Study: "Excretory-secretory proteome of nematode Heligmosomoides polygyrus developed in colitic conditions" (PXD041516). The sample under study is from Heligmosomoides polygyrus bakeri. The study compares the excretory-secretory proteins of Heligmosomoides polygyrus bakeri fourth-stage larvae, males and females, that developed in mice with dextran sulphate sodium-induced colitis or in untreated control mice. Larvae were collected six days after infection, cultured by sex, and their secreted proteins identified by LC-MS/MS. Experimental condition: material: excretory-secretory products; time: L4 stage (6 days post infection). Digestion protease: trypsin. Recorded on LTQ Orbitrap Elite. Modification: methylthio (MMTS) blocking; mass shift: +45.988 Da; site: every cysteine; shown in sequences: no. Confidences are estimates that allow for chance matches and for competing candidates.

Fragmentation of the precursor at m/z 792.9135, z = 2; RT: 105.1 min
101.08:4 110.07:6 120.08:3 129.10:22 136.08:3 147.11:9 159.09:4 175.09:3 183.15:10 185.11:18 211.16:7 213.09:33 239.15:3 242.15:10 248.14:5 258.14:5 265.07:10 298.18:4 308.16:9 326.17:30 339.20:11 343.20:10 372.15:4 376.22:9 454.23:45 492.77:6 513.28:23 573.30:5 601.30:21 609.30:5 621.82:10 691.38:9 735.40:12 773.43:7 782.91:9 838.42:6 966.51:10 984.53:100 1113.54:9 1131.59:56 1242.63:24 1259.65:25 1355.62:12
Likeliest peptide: DPIQFPNFIHTQK
Probability correct: 0.99
Calculated mass: 1583.8096 Da
Error: +1.8 ppm
Matched intensity: 73%
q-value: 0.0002
Assignments:
| m/z | ion |
|---|---|
| 147.11 | y1 |
| 376.22 | y3 |
| 513.28 | y4 |
| 773.43 | y6 |
| 984.53 | y8 |
| 492.77 | y8++ |
| 1131.59 | y9 |
| 1259.65 | y10 |
| 735.40 | y12++ |
| 326.17 | b3 |
| 454.23 | b4 |
| 601.30 | b5 |
| 129.10 | y1-H2O |
| 258.14 | y2-NH3 |
| 966.51 | y8-H2O |
| 1242.63 | y10-NH3 |
| 621.82 | y10-NH3++ |
| 308.16 | b3-H2O |
| 298.18 | a3 |
| 573.30 | a5 |
| 242.15 | internal IQ |
| 339.20 | internal PIQ |
| 120.08 | F immonium |